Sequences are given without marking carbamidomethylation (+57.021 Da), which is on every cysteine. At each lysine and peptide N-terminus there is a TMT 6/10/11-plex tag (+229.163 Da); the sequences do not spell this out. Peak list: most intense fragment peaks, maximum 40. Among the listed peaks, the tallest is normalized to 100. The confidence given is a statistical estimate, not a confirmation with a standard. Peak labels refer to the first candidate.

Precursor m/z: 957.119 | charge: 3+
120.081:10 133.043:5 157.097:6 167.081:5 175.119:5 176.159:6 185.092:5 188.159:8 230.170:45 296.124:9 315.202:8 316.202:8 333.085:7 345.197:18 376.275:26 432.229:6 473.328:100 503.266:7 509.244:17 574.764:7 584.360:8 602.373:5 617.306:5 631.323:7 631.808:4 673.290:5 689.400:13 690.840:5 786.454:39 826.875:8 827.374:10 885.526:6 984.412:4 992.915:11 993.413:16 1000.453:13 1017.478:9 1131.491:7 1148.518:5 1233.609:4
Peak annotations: y1 +K = 376.28, y2 +P = 473.33, y3 +E = 602.37, y4 +S = 689.40, y5 +P = 786.45, y6 +V = 885.53, b1 +D = 345.20, b2 +S = 432.23, b3 +A = 503.27, b4 +Q = 631.32, b7 +RDD = 1017.48, b7^2 = 509.24, b8 +M = 1148.52, b8^2 = 574.76, b12^2 = 826.88, b15^2 +CGD = 992.92, y3-H2O = 584.36, b7-NH3 = 1000.45, b8-NH3 = 1131.49, int(PS-CO) = 157.10, int(PS-H2O) = 167.08, int(PS) = 185.09, int(DCG) = 333.09, imm. F = 120.08, imm. C(cam) = 133.04, tag ion = 230.17, b12^2+i = 827.37, b15^2+i = 993.41
Proposed peptides:
#1 DSAQRDDMIFEDCGDVPSEPK - 0.99
Modifications: only the fixed ones | Formula: C114[13C]8H191N29[15N]2O44S2 | Intensity explained: 86% | Cleavages seen: 13 of 20 | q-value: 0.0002 | Protein: Sodium/potassium-transporting ATPase subunit beta-1 (ATP1B1, P05026) | Protein's organism: Homo sapiens | Observed mass: 2868.335 Da | Order not fixed by the main ion series: R5-D7, I9-D12, C13-D15

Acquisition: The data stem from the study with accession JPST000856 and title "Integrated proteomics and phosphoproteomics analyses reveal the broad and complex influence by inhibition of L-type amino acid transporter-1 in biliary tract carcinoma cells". The specimen is from Homo sapiens. Conditions of this sample: strain: KKU-213; material: biliary tract cancer cells; extract: whole proteome. Digestion was done with trypsin. Data acquired on Q Exactive.